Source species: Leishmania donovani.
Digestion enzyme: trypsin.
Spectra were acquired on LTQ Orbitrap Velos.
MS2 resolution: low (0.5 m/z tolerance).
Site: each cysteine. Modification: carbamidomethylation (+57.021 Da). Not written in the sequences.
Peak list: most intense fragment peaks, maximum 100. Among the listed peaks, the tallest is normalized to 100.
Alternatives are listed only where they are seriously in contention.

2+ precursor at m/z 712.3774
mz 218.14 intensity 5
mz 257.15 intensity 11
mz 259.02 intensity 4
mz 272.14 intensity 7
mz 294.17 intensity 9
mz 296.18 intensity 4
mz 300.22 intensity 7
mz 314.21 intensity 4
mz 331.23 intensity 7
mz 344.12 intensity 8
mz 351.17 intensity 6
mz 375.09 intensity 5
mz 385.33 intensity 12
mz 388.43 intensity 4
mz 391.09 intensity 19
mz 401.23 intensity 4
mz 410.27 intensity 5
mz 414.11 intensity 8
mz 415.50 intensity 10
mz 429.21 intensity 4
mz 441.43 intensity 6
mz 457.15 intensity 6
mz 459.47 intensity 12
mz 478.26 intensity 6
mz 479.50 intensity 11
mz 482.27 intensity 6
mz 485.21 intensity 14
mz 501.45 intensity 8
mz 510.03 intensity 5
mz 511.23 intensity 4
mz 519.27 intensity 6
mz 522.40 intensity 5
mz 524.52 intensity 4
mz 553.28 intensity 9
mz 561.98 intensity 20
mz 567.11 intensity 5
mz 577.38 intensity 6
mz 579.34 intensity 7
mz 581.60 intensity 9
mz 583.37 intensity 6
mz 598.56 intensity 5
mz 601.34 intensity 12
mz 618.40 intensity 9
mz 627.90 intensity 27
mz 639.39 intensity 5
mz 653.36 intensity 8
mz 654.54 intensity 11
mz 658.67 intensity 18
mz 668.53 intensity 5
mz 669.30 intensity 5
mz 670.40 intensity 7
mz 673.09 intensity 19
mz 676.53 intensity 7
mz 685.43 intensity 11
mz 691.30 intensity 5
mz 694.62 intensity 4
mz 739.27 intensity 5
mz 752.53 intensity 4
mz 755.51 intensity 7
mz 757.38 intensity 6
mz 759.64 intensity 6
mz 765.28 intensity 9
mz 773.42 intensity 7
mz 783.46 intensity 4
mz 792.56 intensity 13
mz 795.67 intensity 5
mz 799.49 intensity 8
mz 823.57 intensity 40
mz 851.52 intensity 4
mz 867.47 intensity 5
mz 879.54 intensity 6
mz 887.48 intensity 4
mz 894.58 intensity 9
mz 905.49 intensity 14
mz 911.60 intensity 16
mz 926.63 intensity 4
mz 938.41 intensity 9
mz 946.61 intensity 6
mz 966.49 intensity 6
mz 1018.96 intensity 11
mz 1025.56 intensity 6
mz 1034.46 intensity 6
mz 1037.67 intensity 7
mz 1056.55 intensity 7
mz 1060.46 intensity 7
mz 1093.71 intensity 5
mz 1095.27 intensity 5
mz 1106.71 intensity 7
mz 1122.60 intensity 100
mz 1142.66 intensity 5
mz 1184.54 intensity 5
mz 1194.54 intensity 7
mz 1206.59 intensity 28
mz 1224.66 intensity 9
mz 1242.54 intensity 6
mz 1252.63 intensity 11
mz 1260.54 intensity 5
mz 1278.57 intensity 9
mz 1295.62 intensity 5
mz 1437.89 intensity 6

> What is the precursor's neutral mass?
In daltons, 1422.740, from (m/z − 1.00728) × 2.

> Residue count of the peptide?
The peptide has 13 residues.

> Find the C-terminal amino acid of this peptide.
K (lysine).

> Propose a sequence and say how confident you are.
GIMPSDHQVQIAK
Assignment confidence: 99%
Other candidates: n/a

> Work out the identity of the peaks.
y10: 1122.60
y7: 823.57
b11: 1206.59
y10++: 561.98
y4: 459.47
b6: 601.34
y11-H2O++: 618.40
y3: 331.23
y4-H2O: 441.43
y9: 1025.56
b6-H2O: 583.37
y2: 218.14
b10: 1093.71

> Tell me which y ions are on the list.
y2, y3, y4, y7, y9 and y10.

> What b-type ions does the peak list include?
b6, b10 and b11.